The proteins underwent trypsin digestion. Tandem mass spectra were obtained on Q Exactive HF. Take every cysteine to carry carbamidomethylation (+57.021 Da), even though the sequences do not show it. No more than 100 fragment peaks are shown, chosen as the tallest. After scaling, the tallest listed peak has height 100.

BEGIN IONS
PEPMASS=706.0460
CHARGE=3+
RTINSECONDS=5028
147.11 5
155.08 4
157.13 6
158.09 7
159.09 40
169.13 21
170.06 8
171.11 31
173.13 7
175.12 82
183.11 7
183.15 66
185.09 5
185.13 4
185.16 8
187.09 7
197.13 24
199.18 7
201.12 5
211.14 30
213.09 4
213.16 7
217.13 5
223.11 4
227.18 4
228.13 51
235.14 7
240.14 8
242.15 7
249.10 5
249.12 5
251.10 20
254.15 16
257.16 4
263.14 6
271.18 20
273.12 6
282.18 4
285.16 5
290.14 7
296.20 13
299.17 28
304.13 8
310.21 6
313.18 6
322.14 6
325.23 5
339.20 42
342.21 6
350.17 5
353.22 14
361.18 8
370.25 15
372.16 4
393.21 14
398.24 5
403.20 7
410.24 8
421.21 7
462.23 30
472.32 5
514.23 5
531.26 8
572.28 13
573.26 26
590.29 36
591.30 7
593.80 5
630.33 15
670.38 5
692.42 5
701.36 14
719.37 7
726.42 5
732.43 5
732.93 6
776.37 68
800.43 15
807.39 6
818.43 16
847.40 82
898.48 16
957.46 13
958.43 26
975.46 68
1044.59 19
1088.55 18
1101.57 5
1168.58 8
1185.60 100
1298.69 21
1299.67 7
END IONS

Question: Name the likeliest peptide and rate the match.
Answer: LGQVASYVLPIQAWQTADR
Posterior probability: 0.99

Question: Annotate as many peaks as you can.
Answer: {"y1-NH3": 158.09, "imm(W)": 159.09, "b2": 171.11, "y1": 175.12, "LP-CO internal": 183.15, "VL-CO internal": 185.16, "LP internal": 211.14, "VL internal": 213.16, "y4-NH3++": 223.11, "QV internal": 228.13, "YV-CO internal": 235.14, "IQ internal": 242.15, "SY internal": 251.10, "YV internal": 263.14, "a3": 271.18, "y2-NH3": 273.12, "GQV internal": 285.16, "y2": 290.14, "b3": 299.17, "ASY-H2O internal": 304.13, "VLP internal": 310.21, "ASY internal": 322.14, "PIQ internal": 339.20, "SYV internal": 350.17, "y3": 361.18, "a4": 370.25, "b4": 398.24, "PIQA internal": 410.24, "VASY internal": 421.21, "y4": 462.23, "y5-H2O": 572.28, "y5-NH3": 573.26, "y5": 590.29, "b7-H2O": 701.36, "b7": 719.37, "y6": 776.37, "b8-H2O": 800.43, "b8": 818.43, "y7": 847.40, "y8-H2O": 957.46, "y8-NH3": 958.43, "y8": 975.46, "y9": 1088.55, "y10-NH3": 1168.58, "y10": 1185.60, "y11": 1298.69}